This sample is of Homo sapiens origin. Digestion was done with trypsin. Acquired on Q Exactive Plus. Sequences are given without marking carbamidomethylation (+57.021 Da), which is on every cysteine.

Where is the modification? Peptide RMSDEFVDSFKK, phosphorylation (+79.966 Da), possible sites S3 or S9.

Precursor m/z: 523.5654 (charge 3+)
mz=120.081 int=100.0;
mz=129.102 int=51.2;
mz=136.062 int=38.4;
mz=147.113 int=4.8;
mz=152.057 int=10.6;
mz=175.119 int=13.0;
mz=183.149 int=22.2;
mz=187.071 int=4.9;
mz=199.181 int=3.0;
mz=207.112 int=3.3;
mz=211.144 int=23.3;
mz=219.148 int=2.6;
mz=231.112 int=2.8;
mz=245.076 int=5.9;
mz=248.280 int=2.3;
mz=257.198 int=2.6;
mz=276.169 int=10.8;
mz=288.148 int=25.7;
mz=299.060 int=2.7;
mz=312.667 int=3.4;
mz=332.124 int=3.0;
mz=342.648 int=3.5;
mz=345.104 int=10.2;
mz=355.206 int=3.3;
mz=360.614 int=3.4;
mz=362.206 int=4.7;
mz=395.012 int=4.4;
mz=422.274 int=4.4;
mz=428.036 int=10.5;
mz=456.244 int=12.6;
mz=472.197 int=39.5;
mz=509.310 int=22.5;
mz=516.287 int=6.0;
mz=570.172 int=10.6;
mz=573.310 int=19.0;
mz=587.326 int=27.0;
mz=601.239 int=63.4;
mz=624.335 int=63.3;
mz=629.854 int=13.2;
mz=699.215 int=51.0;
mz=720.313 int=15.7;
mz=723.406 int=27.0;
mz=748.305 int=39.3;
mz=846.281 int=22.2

The evidence from y5+ at 624.335, b5+ at 699.215 and y6+ at 723.406 fits S3 and not S9. Modified at S3: RMS[Phospho]DEFVDSFKK.

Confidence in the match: 0.99
Identified fragments:
y1+ +K: 147.113
y3+ +FK: 422.274
y4+ +S: 509.310
y5+ +D: 624.335
y5++: 312.667
y6+ +V: 723.406
y6++: 362.206
b2+ +RM: 288.148
b4+ +S[Phospho]D: 570.172
b5+ +E: 699.215
b6+ +F: 846.281
y1-H2O+: 129.102
y2-H2O+: 257.198
b4-H3PO4+: 472.197
b5-H3PO4+: 601.239
b6-H3PO4+: 748.305
internal DE: 245.076
internal FK: 276.169
imm. F: 120.081